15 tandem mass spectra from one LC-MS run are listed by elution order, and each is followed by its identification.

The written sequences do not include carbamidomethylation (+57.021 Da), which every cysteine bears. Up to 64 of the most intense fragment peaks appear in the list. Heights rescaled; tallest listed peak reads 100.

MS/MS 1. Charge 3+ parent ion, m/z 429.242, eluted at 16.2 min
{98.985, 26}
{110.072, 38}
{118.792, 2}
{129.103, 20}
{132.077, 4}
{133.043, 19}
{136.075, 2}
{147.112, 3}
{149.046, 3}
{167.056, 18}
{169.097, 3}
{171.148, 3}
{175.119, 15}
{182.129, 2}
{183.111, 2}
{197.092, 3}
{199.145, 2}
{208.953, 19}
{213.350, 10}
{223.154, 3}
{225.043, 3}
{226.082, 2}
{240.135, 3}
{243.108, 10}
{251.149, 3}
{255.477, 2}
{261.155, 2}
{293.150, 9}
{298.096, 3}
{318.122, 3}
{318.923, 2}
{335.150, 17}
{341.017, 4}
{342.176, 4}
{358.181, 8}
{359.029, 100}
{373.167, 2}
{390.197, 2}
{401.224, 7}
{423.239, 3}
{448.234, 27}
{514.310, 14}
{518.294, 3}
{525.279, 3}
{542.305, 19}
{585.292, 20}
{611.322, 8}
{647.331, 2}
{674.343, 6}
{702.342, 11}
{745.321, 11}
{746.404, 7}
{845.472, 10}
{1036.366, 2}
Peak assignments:
  129.103 y(1)-18
  147.112 y(1)
  197.092 b(2)-17
  261.155 y(2)
  342.176 b(3)
  373.167 y(3)-17
  390.197 y(3)
  423.239 y(7)^2
  518.294 y(4)
  647.331 y(5)
  746.404 y(6)
  845.472 y(7)
Possible peptides:
#1 VNQVVVEKENK - 0.90

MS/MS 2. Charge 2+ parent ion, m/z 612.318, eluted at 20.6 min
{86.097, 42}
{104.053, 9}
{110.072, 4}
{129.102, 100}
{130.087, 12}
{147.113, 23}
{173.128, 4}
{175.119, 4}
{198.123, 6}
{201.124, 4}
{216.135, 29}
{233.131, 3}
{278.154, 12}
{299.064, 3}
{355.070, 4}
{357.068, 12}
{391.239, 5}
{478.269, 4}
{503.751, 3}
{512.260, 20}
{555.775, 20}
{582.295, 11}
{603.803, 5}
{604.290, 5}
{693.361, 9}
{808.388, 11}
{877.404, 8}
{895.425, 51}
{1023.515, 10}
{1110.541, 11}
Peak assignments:
  86.097 immonium L/I
  104.053 immonium M
  129.102 y(1)-18
  130.087 y(1)-17
  147.113 y(1)
  173.128 a(2)
  198.123 SK-18 internal
  201.124 b(2)
  216.135 SK internal
  278.154 y(2)
  391.239 y(3)
  478.269 y(4)
  503.751 y(9)-17^2
  512.260 y(9)^2
  555.775 y(10)^2
  603.803 precursor-17^2
  693.361 y(6)
  808.388 y(7)
  877.404 y(8)-18
  895.425 y(8)
  1023.515 y(9)
  1110.541 y(10)
Possible peptides:
#1 ISKSDSQSLMK - 0.99

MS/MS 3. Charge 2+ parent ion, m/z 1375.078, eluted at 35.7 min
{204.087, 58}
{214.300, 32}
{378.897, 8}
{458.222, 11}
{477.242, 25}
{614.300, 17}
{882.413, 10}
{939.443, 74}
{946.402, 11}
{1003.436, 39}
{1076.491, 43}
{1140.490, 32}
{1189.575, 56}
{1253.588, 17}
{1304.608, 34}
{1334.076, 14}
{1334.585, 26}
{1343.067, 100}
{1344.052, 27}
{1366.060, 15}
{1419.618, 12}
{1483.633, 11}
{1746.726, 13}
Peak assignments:
  458.222 b(5)
  477.242 y(4)
  614.300 y(5)
  882.413 y(8)-64
  939.443 y(9)-64
  946.402 y(8)
  1003.436 y(9)
  1076.491 y(10)-64
  1140.490 y(10)
  1189.575 y(11)-64
  1253.588 y(11)
  1304.608 y(12)-64
  1343.067 precursor-64^2
  1366.060 precursor-18^2
  1483.633 y(13)
  1746.726 b(16)
Possible peptides:
#1 SGIAEYSEDNAEDDLHGGM[Oxidation]QHSQSR - 0.90

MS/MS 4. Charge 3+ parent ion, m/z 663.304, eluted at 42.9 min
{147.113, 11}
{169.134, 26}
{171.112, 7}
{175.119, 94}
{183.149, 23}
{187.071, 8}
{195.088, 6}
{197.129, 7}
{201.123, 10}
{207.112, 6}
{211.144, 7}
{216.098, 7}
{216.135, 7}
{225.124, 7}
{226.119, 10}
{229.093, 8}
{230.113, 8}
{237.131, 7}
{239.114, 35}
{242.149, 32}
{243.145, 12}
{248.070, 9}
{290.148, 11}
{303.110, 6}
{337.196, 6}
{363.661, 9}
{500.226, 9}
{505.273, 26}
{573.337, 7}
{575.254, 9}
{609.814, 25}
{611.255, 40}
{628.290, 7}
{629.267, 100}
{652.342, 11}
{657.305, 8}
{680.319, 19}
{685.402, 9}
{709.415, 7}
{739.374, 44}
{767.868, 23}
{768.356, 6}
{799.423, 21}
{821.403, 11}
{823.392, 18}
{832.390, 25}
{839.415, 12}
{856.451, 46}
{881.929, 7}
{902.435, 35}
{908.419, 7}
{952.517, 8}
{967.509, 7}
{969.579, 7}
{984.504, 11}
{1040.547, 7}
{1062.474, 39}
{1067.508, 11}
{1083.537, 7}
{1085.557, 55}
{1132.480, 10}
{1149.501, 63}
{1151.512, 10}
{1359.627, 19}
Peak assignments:
  175.119 y(1)
  183.149 PI-28 internal
  187.071 GE internal
  201.123 IS internal
  211.144 PI internal
  216.135 SK internal
  239.114 b(2)
  248.070 SC internal
  290.148 y(2)
  363.661 b(7)^2
  500.226 b(5)
  505.273 y(4)
  575.254 y(9)^2
  611.255 b(6)-18
  629.267 b(6)
  652.342 y(5)
  657.305 precursor-18^3
  680.319 y(11)^2
  739.374 y(6)
  821.403 b(8)-18
  902.435 y(7)
  908.419 b(9)-18
  1062.474 y(8)
  1132.480 y(9)-17
  1149.501 y(9)
  1359.627 y(11)
Possible peptides:
#1 HTFGGEPISCYSFSKDR - 0.99

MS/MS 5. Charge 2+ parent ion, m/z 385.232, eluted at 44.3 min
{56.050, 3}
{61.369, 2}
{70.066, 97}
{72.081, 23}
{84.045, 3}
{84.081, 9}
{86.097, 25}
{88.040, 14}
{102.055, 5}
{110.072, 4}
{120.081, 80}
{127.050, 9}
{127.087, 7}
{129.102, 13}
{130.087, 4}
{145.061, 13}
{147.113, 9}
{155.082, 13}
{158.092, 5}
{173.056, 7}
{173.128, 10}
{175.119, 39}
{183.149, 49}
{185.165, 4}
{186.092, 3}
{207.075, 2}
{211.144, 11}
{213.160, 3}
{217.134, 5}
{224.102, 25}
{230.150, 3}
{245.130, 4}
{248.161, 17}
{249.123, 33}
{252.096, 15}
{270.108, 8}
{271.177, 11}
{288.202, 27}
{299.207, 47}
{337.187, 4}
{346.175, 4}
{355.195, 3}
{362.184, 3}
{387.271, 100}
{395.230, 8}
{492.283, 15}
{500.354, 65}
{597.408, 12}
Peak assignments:
  70.066 immonium P
  72.081 immonium V
  86.097 immonium L/I
  88.040 a(1)
  127.087 GP-28 internal
  145.061 a(2)
  155.082 GP internal
  158.092 y(1)-17
  173.056 b(2)
  175.119 y(1)
  183.149 PI-28 internal
  185.165 IV-28 internal
  211.144 PI internal
  213.160 IV internal
  252.096 b(3)-18
  270.108 b(3)
  271.177 y(2)-17
  288.202 y(2)
  299.207 y(5)^2
  387.271 y(3)
  500.354 y(4)
  597.408 y(5)
Possible peptides:
#1 DGPIVLR - 0.95

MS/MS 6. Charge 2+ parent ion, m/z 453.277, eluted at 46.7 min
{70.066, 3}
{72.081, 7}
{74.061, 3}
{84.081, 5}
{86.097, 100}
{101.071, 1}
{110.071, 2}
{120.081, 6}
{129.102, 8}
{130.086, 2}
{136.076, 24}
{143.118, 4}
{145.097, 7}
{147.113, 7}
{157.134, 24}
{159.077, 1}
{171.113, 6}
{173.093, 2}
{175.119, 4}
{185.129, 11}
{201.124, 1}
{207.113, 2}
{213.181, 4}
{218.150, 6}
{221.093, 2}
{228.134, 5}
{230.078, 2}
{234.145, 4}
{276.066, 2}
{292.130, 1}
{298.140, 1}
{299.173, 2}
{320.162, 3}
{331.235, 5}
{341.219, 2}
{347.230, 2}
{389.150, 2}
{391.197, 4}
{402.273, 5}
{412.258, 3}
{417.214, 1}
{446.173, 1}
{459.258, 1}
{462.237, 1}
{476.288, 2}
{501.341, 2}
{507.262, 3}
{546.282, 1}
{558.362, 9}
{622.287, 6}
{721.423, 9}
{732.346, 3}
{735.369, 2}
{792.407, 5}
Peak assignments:
  72.081 immonium V
  84.081 immonium K-17
  86.097 immonium L/I
  129.102 y(1)-18
  130.086 y(1)-17
  136.076 immonium Y
  147.113 y(1)
  157.134 a(2)
  185.129 b(2)
  201.124 y(2)-17
  218.150 y(2)
  221.093 YG internal
  228.134 GVA internal
  292.130 AYG internal
  320.162 YGV internal
  331.235 y(3)
  341.219 GVAL internal
  391.197 AYGV internal
  402.273 y(4)
  501.341 y(5)
  558.362 y(6)
  721.423 y(7)
Possible peptides:
#1 LAYGVALAK - 0.99
Probably mixed in: LGIDCLSK (2+, m/z 453.24): b(2) 171.113, y(2) 234.145, y(3) 347.230, y(4) 507.262, y(5) 622.287, y(6) 735.369

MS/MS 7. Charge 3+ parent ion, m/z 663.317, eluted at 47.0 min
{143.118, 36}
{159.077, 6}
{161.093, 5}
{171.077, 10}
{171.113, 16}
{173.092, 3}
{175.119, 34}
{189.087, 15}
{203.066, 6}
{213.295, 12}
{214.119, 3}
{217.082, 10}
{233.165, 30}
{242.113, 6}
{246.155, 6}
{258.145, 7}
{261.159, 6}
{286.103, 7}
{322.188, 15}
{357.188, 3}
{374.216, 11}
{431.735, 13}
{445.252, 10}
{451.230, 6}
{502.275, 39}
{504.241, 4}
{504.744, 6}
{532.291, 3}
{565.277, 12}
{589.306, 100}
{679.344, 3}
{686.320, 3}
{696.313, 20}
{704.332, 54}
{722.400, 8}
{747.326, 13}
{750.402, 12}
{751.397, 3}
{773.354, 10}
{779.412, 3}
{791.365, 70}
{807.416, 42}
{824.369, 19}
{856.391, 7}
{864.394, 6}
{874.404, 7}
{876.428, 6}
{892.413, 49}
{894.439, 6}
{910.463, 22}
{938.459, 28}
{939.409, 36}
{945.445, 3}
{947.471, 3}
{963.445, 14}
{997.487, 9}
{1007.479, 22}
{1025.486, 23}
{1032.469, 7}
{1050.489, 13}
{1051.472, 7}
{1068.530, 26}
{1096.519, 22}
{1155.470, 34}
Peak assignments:
  159.077 SA internal
  161.093 TS-28 internal
  171.077 TS-18 internal
  173.092 AT internal
  175.119 y(1)
  189.087 TS internal
  203.066 SD internal
  233.165 a(2)
  246.155 y(2)
  261.159 b(2)
  357.188 y(3)-17
  374.216 y(3)
  445.252 y(4)
  502.275 y(5)
  504.241 b(9)-18^2
  504.744 b(9)-17^2
  532.291 b(4)
  589.306 y(6)
  686.320 y(7)-18
  704.332 y(7)
  722.400 a(6)
  750.402 b(6)
  773.354 y(8)-18
  791.365 y(8)
  807.416 b(7)
  864.394 y(17)^2
  874.404 y(9)-18
  892.413 y(9)
  910.463 a(8)
  938.459 b(8)
  945.445 y(10)-18
  963.445 y(10)
  997.487 a(9)
  1007.479 b(9)-18
  1025.486 b(9)
  1032.469 y(11)-18
  1050.489 y(11)
  1068.530 a(10)
  1096.519 b(10)
Possible peptides:
#1 FIDRFAGMSATSDSGAQAR - 0.99
Probably mixed in: GISEDQMNEFR (2+, m/z 663.29): b(2) 171.113, b(3) 258.145, y(2) 322.188, y(3) 451.230, y(4) 565.277, y(5) 696.313, y(6) 824.369, y(9) 1155.470

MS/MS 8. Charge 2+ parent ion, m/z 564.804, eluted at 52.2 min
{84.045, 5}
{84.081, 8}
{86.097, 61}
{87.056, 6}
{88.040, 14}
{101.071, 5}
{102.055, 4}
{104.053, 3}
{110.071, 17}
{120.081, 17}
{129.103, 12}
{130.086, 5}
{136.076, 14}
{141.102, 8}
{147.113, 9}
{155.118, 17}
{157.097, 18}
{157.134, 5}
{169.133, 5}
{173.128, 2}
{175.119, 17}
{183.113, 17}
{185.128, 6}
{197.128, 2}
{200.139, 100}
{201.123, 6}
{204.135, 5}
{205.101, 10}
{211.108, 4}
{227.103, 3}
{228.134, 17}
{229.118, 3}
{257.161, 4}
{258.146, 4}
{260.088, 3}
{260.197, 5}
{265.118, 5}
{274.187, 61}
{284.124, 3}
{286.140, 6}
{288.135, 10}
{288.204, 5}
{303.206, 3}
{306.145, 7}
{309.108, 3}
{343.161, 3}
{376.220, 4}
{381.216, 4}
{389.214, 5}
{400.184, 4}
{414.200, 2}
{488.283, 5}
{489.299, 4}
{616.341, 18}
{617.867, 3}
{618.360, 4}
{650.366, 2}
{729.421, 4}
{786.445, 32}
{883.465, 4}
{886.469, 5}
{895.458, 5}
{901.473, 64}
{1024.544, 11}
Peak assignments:
  84.045 immonium Q-17
  86.097 immonium L/I
  87.056 a(1)
  88.040 immonium D
  101.071 immonium Q
  175.119 y(1)
  200.139 a(2)
  201.123 ID-28 internal
  211.108 b(2)-17
  228.134 b(2)
  229.118 ID internal
  257.161 y(2)-17
  274.187 y(2)
  286.140 IDG internal
  343.161 b(3)
  389.214 y(3)
  400.184 b(4)
  414.200 DGIQ internal
  488.283 y(4)
  616.341 y(5)
  729.421 y(6)
  786.445 y(7)
  883.465 y(8)-18
  901.473 y(8)
Possible peptides:
#1 NIDGIQVDVR - 0.99

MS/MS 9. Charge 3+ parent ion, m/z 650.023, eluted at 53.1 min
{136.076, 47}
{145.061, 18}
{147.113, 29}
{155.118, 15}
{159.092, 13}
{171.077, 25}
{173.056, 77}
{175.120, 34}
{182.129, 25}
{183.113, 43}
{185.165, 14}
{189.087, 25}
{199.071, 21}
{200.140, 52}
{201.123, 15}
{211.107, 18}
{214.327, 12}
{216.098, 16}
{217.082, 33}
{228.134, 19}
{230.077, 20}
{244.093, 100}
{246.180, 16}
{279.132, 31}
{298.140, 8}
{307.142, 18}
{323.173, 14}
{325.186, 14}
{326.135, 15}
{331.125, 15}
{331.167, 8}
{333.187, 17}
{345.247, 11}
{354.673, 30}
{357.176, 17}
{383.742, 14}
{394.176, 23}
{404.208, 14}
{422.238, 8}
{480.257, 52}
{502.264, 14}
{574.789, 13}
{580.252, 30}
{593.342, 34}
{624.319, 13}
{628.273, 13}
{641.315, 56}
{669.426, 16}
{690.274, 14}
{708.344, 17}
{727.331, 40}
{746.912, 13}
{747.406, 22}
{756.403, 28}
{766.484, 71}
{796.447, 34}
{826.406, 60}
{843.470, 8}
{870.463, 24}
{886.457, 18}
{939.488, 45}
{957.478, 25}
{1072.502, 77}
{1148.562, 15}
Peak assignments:
  145.061 a(2)
  147.113 y(1)
  173.056 b(2)
  216.098 a(3)
  244.093 b(3)
  246.180 y(2)
  323.173 PPQ internal
  325.186 PQV internal
  345.247 y(3)
  357.176 b(4)
  383.742 y(7)^2
  422.238 PPQV internal
  669.426 y(6)
  746.912 y(14)^2
  766.484 y(7)
  796.447 y(15)^2
Possible peptides:
#1 DGALVVRPDSGDPPQVVVK - 0.99

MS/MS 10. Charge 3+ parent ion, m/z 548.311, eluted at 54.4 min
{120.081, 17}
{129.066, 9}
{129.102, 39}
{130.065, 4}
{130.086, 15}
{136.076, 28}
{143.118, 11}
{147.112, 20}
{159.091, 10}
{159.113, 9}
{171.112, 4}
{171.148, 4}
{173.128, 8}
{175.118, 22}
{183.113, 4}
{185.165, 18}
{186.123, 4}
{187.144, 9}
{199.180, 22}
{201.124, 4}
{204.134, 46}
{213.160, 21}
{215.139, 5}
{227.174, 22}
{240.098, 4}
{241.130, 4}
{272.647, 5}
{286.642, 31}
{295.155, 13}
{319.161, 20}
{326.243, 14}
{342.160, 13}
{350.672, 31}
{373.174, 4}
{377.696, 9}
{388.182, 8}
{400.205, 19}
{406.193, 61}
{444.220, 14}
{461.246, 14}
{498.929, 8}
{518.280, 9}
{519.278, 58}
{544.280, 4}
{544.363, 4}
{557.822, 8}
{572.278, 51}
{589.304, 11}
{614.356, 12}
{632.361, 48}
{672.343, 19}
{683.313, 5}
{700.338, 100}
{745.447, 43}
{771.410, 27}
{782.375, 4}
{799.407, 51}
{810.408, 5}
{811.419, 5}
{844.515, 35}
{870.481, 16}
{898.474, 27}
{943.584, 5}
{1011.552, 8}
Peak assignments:
  129.102 y(1)-18
  130.086 y(1)-17
  147.112 y(1)
  173.128 IS-28 internal
  183.113 IS-18 internal
  185.165 VI-28 internal
  186.123 y(2)-18
  199.180 IL-28 internal
  201.124 IS internal
  204.134 y(2)
  213.160 VI internal
  227.174 IL internal
  241.130 b(2)-17
  286.642 b(5)^2
  319.161 y(3)
  326.243 VIL internal
  342.160 b(6)-17^2
  350.672 b(6)^2
  373.174 ISDG internal
  388.182 y(4)-18
  400.205 b(7)^2
  406.193 y(4)
  444.220 b(4)
  519.278 y(5)
  544.280 a(5)
  572.278 b(5)
  614.356 y(6)-18
  632.361 y(6)
  672.343 a(6)
  683.313 b(6)-17
  700.338 b(6)
  745.447 y(7)
  771.410 a(7)
  782.375 b(7)-17
  799.407 b(7)
  844.515 y(8)
  870.481 a(8)
  898.474 b(8)
  943.584 y(9)
  1011.552 b(9)
Possible peptides:
#1 TRDAQQVVILISDGK - 0.99

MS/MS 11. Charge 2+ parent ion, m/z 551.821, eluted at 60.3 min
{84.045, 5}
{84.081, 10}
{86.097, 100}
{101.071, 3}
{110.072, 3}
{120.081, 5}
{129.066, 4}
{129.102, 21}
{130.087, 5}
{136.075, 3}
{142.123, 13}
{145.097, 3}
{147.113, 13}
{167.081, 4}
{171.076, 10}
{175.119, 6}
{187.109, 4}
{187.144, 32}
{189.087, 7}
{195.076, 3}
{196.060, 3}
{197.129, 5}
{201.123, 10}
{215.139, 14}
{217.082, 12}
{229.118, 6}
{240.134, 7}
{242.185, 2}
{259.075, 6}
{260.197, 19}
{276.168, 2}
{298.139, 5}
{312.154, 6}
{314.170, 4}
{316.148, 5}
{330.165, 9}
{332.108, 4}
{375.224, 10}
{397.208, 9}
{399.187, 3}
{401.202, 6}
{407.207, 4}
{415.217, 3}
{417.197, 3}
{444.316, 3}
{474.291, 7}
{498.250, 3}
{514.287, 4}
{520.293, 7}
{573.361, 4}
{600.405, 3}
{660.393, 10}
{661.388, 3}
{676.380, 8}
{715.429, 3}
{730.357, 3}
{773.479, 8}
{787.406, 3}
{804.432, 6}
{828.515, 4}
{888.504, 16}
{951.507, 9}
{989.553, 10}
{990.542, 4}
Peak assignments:
  84.081 immonium K-17
  86.097 immonium L/I
  129.102 y(1)-18
  130.087 y(1)-17
  147.113 y(1)
  187.109 SV internal
  187.144 a(2)
  189.087 TD-28 internal
  197.129 b(2)-18
  201.123 LS internal
  215.139 b(2)
  217.082 TD internal
  229.118 DL internal
  242.185 y(2)-18
  260.197 y(2)
  298.139 DLS-18 internal
  312.154 b(3)-18
  314.170 VVD internal
  316.148 DLS internal
  330.165 b(3)
  375.224 y(3)
  401.202 SVVD internal
  415.217 DLSV internal
  417.197 TDLS internal
  474.291 y(4)
  573.361 y(5)
  660.393 y(6)
  773.479 y(7)
  888.504 y(8)
  989.553 y(9)
Possible peptides:
#1 ITDLSVVDIK - 0.99

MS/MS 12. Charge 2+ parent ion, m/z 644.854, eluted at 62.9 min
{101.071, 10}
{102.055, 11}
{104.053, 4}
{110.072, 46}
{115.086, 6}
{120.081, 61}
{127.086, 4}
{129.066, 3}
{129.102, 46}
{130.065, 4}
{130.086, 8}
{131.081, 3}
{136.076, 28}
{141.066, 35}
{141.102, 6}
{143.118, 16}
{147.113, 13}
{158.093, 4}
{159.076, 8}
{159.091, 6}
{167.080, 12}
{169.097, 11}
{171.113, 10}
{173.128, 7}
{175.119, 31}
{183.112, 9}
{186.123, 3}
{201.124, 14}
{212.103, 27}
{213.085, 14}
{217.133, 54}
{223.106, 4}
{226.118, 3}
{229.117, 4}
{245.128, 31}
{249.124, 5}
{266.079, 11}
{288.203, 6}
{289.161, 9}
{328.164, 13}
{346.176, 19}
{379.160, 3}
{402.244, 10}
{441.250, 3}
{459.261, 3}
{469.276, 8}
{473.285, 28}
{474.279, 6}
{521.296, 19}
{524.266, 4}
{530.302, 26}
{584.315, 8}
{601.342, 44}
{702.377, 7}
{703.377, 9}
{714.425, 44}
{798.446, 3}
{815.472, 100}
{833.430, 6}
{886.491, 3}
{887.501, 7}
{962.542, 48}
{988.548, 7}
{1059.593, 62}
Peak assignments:
  101.071 immonium Q
  120.081 immonium F
  131.081 a(2)
  141.066 b(2)-18
  141.102 AP-28 internal
  158.093 y(1)-17
  159.076 b(2)
  169.097 AP internal
  175.119 y(1)
  212.103 b(3)-18
  217.133 PF-28 internal
  245.128 PF internal
  249.124 FT internal
  289.161 y(2)
  328.164 PFT-18 internal
  346.176 PFT internal
  402.244 y(3)
  459.261 PFTL internal
  473.285 y(4)
  521.296 y(9)-18^2
  530.302 y(9)^2
  584.315 y(5)-17
  601.342 y(5)
  714.425 y(6)
  798.446 y(7)-17
  815.472 y(7)
  962.542 y(8)
  1059.593 y(9)
Possible peptides:
#1 GTAPFTLQALNR - 0.99

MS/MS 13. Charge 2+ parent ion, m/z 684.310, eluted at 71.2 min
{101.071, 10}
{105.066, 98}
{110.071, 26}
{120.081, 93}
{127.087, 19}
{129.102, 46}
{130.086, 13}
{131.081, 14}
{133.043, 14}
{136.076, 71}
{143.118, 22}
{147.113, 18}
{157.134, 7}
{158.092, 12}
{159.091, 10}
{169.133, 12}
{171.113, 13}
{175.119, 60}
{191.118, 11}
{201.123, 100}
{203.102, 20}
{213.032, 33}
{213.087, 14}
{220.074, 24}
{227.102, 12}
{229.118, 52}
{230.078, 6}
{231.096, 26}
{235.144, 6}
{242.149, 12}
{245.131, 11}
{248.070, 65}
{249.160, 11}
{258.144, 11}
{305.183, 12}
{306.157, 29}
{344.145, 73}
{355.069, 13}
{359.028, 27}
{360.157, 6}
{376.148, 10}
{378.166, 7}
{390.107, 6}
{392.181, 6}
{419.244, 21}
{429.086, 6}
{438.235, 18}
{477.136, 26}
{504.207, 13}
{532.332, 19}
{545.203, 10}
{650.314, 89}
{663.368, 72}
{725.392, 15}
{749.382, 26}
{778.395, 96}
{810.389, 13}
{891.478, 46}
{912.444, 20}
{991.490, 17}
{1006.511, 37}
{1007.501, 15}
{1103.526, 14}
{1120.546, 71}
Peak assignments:
  133.043 immonium C(cam)
  158.092 y(1)-17
  175.119 y(1)
  220.074 a(2)
  248.070 b(2)
  306.157 y(2)
  344.145 DID internal
  360.157 IDM internal
  390.107 CND internal
  419.244 y(3)
  477.136 b(4)
  532.332 y(4)
  663.368 y(5)
  778.395 y(6)
  891.478 y(7)
  1006.511 y(8)
  1103.526 y(9)-17
  1120.546 y(9)
Possible peptides:
#1 SCNDIDMLIMR - 0.99

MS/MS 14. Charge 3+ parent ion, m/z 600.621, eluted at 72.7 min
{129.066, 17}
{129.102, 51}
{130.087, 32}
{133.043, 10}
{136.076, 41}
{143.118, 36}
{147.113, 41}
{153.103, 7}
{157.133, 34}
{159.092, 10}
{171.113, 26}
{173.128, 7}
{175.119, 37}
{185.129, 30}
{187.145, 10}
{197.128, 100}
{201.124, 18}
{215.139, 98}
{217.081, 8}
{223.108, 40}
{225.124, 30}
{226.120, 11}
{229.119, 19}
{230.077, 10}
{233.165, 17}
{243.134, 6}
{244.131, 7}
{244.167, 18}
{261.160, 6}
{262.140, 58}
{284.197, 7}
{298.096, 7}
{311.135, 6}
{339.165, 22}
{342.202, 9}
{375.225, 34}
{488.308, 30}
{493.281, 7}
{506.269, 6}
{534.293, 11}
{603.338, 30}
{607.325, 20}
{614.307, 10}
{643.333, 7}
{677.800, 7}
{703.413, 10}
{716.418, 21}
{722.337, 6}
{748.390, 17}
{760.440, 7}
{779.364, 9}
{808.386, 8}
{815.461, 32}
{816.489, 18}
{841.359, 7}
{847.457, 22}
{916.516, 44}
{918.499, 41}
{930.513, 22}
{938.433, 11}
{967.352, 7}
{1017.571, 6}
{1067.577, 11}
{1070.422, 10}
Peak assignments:
  129.102 y(1)-18
  130.087 y(1)-17
  133.043 immonium C(cam)
  147.113 y(1)
  215.139 a(2)
  225.124 b(2)-18
  243.134 b(2)
  244.131 y(2)-18
  262.140 y(2)
  339.165 b(3)-18
  342.202 LDL internal
  375.225 y(3)
  488.308 y(4)
  534.293 y(9)^2
  603.338 y(5)
  614.307 y(10)^2
  716.418 y(6)
  722.337 y(12)^2
  779.364 y(13)^2
  930.513 y(8)
  967.352 b(8)-18
  1067.577 y(9)
Possible peptides:
#1 ELNDTCHDVLDLLDK - 0.99

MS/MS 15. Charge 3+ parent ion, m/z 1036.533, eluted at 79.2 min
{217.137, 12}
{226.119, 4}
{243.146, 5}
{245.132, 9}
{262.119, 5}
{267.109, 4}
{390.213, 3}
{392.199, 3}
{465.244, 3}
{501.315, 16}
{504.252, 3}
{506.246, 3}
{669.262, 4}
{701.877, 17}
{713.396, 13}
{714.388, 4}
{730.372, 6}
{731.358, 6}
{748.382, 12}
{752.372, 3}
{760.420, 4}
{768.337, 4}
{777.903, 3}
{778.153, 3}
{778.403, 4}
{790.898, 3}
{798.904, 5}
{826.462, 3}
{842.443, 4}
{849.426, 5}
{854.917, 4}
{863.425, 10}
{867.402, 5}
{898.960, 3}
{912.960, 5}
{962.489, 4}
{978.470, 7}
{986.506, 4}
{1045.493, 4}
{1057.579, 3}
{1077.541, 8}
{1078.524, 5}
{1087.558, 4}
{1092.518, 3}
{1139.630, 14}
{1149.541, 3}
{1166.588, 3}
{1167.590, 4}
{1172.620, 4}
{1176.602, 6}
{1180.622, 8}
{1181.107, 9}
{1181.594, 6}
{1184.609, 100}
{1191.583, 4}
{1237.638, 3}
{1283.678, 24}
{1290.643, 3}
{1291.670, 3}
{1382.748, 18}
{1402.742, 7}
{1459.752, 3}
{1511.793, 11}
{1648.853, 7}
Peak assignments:
  217.137 a(2)
  243.146 NK internal
  245.132 b(2)
  262.119 FN internal
  267.109 HE internal
  390.213 FNK internal
  392.199 b(3)
  465.244 HEVV internal
  501.315 y(4)
  506.246 b(4)
  713.396 y(6)
  730.372 b(12)^2
  731.358 b(6)-17
  748.382 b(6)
  798.904 b(13)^2
  854.917 b(14)-17^2
  863.425 b(14)^2
  912.960 b(15)^2
  962.489 b(16)^2
  986.506 y(8)
  1057.579 b(9)
  1087.558 y(9)
  1166.588 y(10)-18
  1167.590 y(10)-17
  1172.620 b(10)
  1180.622 y(20)^2
  1184.609 y(10)
  1237.638 y(21)^2
  1283.678 y(11)
  1382.748 y(12)
  1459.752 b(12)
  1511.793 y(13)
  1648.853 y(14)
Possible peptides:
#1 LMFNKNPLVDTWHEVVPTCLPDVNLR - 0.99

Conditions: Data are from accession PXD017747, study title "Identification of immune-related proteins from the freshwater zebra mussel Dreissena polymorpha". Material from Dreissena polymorpha was analysed. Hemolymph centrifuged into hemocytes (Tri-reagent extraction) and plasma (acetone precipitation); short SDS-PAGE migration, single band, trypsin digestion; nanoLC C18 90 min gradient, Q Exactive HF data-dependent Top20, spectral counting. enzyme=trypsin. Analysis was carried out on Q Exactive HF.